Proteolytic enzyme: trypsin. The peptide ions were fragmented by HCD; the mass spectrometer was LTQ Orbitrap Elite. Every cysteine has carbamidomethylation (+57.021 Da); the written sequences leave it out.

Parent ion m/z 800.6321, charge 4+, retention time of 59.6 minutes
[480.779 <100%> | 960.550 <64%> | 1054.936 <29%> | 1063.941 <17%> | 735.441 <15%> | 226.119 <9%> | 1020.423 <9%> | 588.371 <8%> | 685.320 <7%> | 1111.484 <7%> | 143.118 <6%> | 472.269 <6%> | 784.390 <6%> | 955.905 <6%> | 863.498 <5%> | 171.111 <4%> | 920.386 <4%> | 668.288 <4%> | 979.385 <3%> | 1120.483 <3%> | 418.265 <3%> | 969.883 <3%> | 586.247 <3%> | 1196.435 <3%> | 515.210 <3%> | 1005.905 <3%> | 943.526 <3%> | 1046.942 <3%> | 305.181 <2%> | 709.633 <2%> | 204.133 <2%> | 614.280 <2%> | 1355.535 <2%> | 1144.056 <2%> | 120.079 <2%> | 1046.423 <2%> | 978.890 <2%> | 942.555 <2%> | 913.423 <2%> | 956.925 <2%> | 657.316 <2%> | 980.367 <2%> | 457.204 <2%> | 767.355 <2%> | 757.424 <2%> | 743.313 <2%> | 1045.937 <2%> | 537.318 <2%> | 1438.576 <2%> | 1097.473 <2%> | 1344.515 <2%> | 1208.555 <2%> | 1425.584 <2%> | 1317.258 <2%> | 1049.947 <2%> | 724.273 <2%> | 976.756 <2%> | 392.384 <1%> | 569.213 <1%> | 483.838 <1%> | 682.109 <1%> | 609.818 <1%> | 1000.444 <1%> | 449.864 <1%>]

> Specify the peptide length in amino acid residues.
Residues: 30.

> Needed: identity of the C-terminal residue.
The residue is lysine (K).

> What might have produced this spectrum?
AVGNDEVVESEQQDSHDAESIPQFGLLTGK - 0.99

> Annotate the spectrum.
immonium F 120.079
a2 143.118
b2 171.111
y2 204.133
int(PQ) 226.119
y3 305.181
y4 418.265
b5 457.204
y9-NH3++ 472.269
y9++ 480.779
y10++ 537.318
b6-NH3 569.213
b6 586.247
y6 588.371
a7 657.316
b7-NH3 668.288
b7 685.320
y7 735.441
b8-NH3 767.355
b8 784.390
y8 863.498
b9 913.423
b17++ 920.386
y9-NH3 943.526
b18++ 955.905
y9 960.550
b10 1000.444
b19++ 1020.423
b20-H2O++ 1054.936
b20++ 1063.941
b11-H2O 1111.484
b21++ 1120.483
y21++ 1144.056
y22++ 1208.555

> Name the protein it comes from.
Pre-mRNA-splicing factor cwf26 (cwf26, O94417), residues 96 to 125.

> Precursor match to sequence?
The calculated value is m/z 800.6311, and the resulting error is +1.2 ppm.

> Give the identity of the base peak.
m/z 480.779 is y9++: the last 9 residues (PQFGLLTGK), charge 2+.

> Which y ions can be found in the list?
y2, y3, y4, y6, y7, y8, y9, y10, y21 and y22.